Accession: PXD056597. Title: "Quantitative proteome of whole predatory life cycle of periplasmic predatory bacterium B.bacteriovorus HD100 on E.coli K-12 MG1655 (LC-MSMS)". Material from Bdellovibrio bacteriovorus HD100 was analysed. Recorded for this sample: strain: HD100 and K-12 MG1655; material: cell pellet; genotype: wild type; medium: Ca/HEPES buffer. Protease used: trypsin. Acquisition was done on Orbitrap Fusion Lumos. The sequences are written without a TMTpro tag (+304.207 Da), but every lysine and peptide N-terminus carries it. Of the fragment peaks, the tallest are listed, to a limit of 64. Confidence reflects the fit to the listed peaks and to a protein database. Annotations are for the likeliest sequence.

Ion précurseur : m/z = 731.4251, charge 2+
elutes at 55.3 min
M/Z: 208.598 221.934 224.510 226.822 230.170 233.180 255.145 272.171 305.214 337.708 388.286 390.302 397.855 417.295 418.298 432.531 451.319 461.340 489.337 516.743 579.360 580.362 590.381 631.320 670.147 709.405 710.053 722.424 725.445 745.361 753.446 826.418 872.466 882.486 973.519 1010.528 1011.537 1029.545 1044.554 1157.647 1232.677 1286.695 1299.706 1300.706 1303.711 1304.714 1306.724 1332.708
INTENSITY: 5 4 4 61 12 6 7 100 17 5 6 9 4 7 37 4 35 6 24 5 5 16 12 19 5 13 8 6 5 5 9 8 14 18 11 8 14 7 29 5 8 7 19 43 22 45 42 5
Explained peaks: 451.32: y1+ | 580.36: y2+ | 709.41: y3+ | 872.47: y4+ | 973.52: y5+ | 1044.55: y6+ | 418.30: b1+ | 489.34: b2+ | 590.38: b3+ | 753.45: b4+ | 882.49: b5+ | 1011.54: b6+ | 390.30: a1+ | 461.34: a2+ | 722.42: prec-H2O++ | 305.21: whole tag
Assignment: LATYEEK
Conf.: firm
PTMs: only the fixed ones | Monoisotopic mass: 1460.8372 Da | Precursor error: -1.1 ppm | Protein match: HTH cro/C1-type domain-containing protein (Bd1749, Q6MM90) | Taxon: Bdellovibrio bacteriovorus | Order not shown by the fragments: none